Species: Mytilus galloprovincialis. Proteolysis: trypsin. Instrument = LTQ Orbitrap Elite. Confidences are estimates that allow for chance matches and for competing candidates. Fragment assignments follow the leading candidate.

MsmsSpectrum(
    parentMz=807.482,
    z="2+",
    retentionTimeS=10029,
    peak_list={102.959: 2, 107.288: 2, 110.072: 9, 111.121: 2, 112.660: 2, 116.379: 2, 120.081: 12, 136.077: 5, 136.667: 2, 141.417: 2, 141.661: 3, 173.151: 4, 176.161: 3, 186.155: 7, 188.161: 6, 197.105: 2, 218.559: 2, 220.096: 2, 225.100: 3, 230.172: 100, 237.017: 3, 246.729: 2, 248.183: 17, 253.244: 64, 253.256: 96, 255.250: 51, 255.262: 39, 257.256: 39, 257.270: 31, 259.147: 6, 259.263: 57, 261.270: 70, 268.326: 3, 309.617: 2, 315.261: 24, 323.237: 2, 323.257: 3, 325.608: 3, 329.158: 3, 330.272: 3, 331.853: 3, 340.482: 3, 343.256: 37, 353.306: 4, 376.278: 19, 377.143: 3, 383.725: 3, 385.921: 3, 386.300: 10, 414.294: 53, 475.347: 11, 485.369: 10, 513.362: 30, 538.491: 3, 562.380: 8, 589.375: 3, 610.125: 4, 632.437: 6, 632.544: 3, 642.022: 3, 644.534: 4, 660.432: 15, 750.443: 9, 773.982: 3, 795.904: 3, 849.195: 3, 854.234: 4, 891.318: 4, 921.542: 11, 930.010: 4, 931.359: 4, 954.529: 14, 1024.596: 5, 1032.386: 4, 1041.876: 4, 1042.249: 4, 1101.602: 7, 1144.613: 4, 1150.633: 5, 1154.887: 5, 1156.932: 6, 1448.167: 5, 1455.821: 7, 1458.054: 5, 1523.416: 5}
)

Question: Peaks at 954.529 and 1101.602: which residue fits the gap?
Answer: That is a gap of 147.073, so it matches phenylalanine (F) (residue mass 147.068).

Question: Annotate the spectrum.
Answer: y_1 +K[+229.1629] at 376.28 | y_2 +V at 475.35 | y_3 +S at 562.38 | y_5 +GM at 750.44 | y_7 +FG at 954.53 | y_8 +F at 1101.60 | b_1 +[+229.1629]-I at 343.26 | b_2 +A at 414.29 | b_3 +V at 513.36 | b_4 +F at 660.43 | b_7 +FGG at 921.54 | a_1 at 315.26 | a_2 at 386.30 | a_3 at 485.37 | a_4 at 632.44 | immonium F at 120.08 | tag ion at 230.17

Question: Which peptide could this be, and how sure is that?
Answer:
1) [+229.1629]-IAVFFGGMSVK[+229.1629] (confidence 0.99)

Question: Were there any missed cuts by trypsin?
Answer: No, none.

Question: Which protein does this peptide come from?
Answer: RNA helicase (MGAL_10B028600, A0A8B6HFM6), residues 173 to 183.